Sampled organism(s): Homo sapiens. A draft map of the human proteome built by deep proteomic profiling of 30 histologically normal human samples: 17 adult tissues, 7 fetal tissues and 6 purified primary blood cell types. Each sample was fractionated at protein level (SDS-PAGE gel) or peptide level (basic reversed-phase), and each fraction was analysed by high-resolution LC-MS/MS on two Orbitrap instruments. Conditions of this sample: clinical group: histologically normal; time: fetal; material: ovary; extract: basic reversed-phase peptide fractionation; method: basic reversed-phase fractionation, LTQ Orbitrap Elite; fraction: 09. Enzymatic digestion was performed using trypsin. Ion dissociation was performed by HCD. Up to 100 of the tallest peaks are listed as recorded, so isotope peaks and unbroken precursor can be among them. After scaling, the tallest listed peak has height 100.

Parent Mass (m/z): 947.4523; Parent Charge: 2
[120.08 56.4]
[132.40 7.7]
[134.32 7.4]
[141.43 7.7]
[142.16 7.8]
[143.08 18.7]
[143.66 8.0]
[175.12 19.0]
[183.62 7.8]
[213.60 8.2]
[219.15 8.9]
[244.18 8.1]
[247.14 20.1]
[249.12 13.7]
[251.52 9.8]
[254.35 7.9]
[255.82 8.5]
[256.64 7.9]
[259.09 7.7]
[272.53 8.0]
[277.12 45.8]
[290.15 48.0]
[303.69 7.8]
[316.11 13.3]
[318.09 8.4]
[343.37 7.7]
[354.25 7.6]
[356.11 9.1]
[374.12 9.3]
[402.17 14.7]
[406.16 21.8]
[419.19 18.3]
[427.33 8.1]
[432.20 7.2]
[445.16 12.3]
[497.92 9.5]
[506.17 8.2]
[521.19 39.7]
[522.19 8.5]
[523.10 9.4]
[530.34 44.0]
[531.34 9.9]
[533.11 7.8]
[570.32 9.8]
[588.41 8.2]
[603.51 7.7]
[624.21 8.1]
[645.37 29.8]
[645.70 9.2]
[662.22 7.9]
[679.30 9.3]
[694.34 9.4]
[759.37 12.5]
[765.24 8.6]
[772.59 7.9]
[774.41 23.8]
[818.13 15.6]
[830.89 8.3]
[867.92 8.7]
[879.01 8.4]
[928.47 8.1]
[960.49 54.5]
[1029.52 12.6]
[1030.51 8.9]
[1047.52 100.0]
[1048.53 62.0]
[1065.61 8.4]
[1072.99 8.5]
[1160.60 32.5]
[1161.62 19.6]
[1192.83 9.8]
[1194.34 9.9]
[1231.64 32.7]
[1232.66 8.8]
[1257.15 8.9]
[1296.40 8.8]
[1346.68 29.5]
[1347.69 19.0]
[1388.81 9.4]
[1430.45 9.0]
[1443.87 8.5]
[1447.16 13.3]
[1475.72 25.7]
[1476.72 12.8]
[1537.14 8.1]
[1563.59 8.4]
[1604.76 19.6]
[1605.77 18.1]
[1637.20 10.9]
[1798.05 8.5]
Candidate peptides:
- (carb)-VFEEDALSWEDKLNR (prob. 0.99)
Modified residues: carbamylation on the N-terminus | Formula: C83H124N22O29 | Calculated monoisotopic mass: 1892.8905 Da | Precursor error: -0.2 ppm | Bond coverage: 12 of 14 | Order taken from the database: K12-N14
Fragment ions: immonium F 120.08; b1 143.08; y1 175.12; internal-FE-CO 249.12; internal-EE 259.09; internal-FE 277.12; b2 290.15; internal-EDA 316.11; internal-EED-H2O 356.11; internal-EED 374.12; internal-FEE 406.16; b3 419.19; internal-EEDA 445.16; internal-FEED 521.19; internal-FEED 13C 522.19; y4 530.34; y4 13C 531.34; y5 645.37; y6 774.41; y14-NH3²⁺ 867.92; y7 960.49; y8-H2O 1029.52; y8 1047.52; y8 13C 1048.53; y9 1160.60; y10 1231.64; y11 1346.68; y11 13C 1347.69; y12 1475.72; y12 13C 1476.72; y13 1604.76; y13 13C 1605.77